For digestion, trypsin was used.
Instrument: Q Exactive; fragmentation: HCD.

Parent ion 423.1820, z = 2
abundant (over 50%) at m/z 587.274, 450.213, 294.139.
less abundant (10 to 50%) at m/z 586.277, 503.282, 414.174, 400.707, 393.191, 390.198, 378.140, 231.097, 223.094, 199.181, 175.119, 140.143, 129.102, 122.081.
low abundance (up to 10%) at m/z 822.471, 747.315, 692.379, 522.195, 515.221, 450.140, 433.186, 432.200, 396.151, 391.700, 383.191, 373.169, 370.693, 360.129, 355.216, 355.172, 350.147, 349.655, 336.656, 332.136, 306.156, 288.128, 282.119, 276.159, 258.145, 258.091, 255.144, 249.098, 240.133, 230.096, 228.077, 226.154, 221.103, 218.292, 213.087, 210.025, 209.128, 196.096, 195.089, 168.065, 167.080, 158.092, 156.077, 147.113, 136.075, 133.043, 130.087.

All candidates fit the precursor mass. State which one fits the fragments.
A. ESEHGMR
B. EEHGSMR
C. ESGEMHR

B fits best. The b and y ions that match come to 2 for A, 7 for B and 1 for C.

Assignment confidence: 99%
Annotation: 158.092: y(1)-NH3 | 175.119: y(1) | 195.089: int(HG) | 231.097: a(2) | 282.119: int(HGS) | 294.139: y(5)++ | 306.156: y(2) | 349.655: y(6)-H2O++ | 350.147: y(6)-NH3++ | 378.140: b(3)-H2O | 393.191: y(3) | 396.151: b(3) | 414.174: p-H2O++ | 432.200: y(4)-H2O | 433.186: y(4)-NH3 | 450.213: y(4) | 522.195: b(5)-H2O | 587.274: y(5)